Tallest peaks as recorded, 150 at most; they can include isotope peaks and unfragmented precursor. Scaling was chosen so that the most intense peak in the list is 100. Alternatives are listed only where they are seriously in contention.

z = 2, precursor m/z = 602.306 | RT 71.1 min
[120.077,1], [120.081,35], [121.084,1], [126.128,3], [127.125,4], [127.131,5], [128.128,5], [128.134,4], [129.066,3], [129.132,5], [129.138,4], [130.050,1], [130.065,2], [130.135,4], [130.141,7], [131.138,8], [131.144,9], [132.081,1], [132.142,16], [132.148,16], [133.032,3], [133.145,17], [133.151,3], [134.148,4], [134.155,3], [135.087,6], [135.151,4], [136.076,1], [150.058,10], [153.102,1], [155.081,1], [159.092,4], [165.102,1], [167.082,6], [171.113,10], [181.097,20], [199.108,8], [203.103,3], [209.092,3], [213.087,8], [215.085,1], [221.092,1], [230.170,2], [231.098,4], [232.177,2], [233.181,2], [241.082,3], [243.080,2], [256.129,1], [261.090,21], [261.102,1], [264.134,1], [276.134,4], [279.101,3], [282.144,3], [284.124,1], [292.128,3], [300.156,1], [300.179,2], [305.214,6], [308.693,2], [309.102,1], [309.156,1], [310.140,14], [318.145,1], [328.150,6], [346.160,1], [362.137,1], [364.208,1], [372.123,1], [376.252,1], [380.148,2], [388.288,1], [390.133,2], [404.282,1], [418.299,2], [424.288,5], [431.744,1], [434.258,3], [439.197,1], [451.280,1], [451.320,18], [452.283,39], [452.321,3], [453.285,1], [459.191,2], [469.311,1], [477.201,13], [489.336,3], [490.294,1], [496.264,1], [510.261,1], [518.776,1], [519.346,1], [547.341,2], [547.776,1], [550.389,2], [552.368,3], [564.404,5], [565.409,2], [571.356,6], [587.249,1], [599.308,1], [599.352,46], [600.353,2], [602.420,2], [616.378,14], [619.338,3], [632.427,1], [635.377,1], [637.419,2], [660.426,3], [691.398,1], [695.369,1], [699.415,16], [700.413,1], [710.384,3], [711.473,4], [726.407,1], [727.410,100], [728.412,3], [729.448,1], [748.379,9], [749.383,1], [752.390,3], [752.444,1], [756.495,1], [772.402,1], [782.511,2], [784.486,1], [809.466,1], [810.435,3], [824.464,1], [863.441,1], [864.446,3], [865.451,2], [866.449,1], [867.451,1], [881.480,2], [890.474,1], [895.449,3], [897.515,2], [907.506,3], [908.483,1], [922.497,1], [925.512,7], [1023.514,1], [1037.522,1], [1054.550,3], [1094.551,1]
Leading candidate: (tmtpro)-FFQPTEM 0.99
Mods: a TMTpro tag on the N-terminus | Share of listed intensity explained: 73% | Precursor neutral mass: 1202.597 Da | Cleavage: one end was not made by the enzyme | Stretches of unproven order: none
Interpreted peaks:
- 150.058: y_1+
- 279.101: y_2+
- 380.148: y_3+
- 477.201: y_4+
- 452.283: b_1+
- 599.352: b_2+
- 727.410: b_3+
- 824.464: b_4+
- 925.512: b_5+
- 1054.550: b_6+
- 261.090: y_2-H2O+
- 362.137: y_3-H2O+
- 459.191: y_4-H2O+
- 587.249: y_5-H2O+
- 710.384: b_3-NH3+
- 907.506: b_5-H2O+
- 908.483: b_5-NH3+
- 1037.522: b_6-NH3+
- 424.288: a_1+
- 571.356: a_2+
- 699.415: a_3+
- 897.515: a_5+
- 171.113: int. PT-CO
- 181.097: int. PT-H2O
- 199.108: int. PT
- 203.103: int. TE-CO
- 213.087: int. TE-H2O
- 231.098: int. TE
- 276.134: int. FQ
- 310.140: int. PTE-H2O
- 328.150: int. PTE
- 120.081: imm F
- 305.214: tag ion
- 126.128: reporter
- 127.125: reporter
- 127.131: reporter
- 128.128: reporter
- 128.134: reporter
- 129.132: reporter
- 129.138: reporter
- 130.135: reporter
- 130.141: reporter
- 131.138: reporter
- 131.144: reporter
- 132.142: reporter
- 132.148: reporter
- 133.145: reporter
- 133.151: reporter
- 134.148: reporter
- 134.155: reporter
- 135.151: reporter
- 121.084: imm F 13C
- 453.285: b_1+ 13C
- 600.353: b_2+ 13C
- 700.413: a_3+ 13C
- 728.412: b_3+ 13C

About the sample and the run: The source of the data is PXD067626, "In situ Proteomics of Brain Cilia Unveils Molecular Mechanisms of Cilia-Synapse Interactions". Sample from Mus musculus. Sample details: extract: streptavidin-enriched biotinylated proteins; fraction: fraction 6. Digest: trypsin. The spectra were recorded with HCD fragmentation.